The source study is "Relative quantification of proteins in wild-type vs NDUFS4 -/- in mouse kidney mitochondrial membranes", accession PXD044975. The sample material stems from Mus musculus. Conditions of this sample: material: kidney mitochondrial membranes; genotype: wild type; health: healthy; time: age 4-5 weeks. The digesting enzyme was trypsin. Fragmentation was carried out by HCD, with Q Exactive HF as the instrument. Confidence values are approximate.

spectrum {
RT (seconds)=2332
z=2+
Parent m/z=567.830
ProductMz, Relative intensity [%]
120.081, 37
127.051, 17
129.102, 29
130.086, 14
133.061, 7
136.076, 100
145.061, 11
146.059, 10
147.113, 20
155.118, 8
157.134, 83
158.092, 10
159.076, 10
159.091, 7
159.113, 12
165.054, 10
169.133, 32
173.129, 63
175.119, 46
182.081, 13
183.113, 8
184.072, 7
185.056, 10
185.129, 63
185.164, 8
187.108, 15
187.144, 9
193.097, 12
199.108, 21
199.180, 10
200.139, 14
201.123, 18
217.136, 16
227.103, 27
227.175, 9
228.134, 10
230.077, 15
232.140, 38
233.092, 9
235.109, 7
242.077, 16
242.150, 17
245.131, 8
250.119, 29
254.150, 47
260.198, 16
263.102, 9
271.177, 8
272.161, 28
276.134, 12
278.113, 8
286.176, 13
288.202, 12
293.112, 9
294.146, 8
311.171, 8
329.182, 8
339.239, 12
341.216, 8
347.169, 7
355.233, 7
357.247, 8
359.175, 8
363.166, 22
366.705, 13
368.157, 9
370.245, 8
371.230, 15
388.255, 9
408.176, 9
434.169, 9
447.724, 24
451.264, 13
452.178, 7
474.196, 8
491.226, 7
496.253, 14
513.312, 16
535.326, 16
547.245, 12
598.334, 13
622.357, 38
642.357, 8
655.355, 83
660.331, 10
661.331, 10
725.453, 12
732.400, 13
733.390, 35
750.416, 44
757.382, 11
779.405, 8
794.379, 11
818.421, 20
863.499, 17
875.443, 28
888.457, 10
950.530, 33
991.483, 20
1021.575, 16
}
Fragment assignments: 147.113 y1 | 260.198 y2 | 388.255 y3 | 535.326 y4 | 622.357 y5 | 750.416 y6 | 863.499 y7 | 950.530 y8 | 1021.575 y9 | 185.129 b2 | 272.161 b3 | 129.102 y1-H2O | 130.086 y1-NH3 | 370.245 y3-H2O | 371.230 y3-NH3 | 732.400 y6-H2O | 733.390 y6-NH3 | 366.705 y6-H2O^2+ | 254.150 b3-H2O | 157.134 a2 | 311.171 int. SIQ-H2O | 329.182 int. SIQ | 363.166 int. QSF | 491.226 int. QSFQ | 120.081 imm(F)
Rank 1: LASIQSFQIK, confident, 99%
Modifications: none
Formula: C52H87N13O15
Theoretical neutral mass: 1133.6445 Da
Share of listed intensity explained: 35%
Backbone bonds with an ion: 9 of 9
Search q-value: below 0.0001
From protein: Glycine N-acyltransferase (Glyat, Q91XE0)
Residues: 118-127
Specificity: one end was not made by the enzyme
Order taken from the database: none